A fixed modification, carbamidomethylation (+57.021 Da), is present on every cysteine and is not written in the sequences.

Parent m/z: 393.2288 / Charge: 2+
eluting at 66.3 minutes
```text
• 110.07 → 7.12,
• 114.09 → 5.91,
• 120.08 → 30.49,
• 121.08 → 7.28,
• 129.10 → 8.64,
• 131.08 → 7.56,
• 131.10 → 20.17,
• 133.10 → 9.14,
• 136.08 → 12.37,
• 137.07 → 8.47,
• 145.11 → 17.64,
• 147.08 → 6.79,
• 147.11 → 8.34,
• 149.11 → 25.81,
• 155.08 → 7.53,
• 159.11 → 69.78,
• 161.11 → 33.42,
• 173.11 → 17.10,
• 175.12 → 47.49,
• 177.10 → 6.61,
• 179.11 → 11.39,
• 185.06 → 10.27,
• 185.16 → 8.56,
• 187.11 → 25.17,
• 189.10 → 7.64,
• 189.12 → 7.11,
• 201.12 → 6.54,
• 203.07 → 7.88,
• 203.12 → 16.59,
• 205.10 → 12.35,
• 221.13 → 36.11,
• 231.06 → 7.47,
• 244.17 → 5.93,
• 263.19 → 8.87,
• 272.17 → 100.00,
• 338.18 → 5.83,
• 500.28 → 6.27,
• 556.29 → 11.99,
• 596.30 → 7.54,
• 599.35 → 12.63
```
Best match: SVVLDPR 0.90
Elemental formula: C34H60N10O11 | Calculated mass: 784.4443 Da | Precursor mass error: -1.6 ppm | Intensity explained: 39% | Source protein: Leucine-rich repeat-containing N-terminal plant-type domain-containing protein (LOC112295723, A9T6U7) | Organism: Physcomitrium patens
Peak annotations: 159.11 a2+, 175.12 y1+, 187.11 b2+, 272.17 y2+, 500.28 y4+, 599.35 y5+

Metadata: The origin of the sample is Physcomitrium patens. Experimental condition: material: protonema; treatment: high light; time: 1 h; mixed genotypes: wild type background (plastid roGFP2 sensor line) and gr1 knockout. Enzymatic digestion was performed using trypsin. The mass spectrometer used was Q Exactive, with HCD as the fragmentation method.